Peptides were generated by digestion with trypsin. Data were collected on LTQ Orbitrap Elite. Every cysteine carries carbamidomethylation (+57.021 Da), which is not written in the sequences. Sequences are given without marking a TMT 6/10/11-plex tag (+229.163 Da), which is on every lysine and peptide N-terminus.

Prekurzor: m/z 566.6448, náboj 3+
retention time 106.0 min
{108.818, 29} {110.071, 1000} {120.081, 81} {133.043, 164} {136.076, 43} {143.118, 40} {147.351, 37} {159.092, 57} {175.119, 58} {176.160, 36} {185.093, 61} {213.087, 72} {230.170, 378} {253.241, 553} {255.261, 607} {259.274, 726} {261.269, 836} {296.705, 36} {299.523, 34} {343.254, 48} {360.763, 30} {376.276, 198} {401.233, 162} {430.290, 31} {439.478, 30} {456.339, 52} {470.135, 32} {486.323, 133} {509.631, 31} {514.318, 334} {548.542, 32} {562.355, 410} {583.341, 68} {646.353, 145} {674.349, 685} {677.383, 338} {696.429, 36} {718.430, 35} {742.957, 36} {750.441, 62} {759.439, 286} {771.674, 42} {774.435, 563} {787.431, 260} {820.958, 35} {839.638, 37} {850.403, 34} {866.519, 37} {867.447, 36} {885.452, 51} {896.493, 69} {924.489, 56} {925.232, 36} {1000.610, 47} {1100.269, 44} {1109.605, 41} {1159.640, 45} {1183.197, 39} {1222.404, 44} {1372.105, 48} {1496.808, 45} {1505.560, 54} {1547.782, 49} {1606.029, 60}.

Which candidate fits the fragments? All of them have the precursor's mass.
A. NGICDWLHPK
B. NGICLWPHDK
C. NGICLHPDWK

C = NGICLHPDWK.

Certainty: confident, 99%
Interpreted peaks: {"Imm-H": 110.071, "b4": 674.349, "y4": 774.435, "y2": 562.355, "cleaved tag": 230.170, "y3": 677.383, "b3": 514.318, "a5": 759.439, "b5": 787.431, "y1": 376.276, "Imm-C(cam)": 133.043, "b2": 401.233, "a4": 646.353, "a3": 486.323, "int. PD": 213.087, "a6": 896.493, "int. PD-CO": 185.093, "Imm-W": 159.092, "b6": 924.489}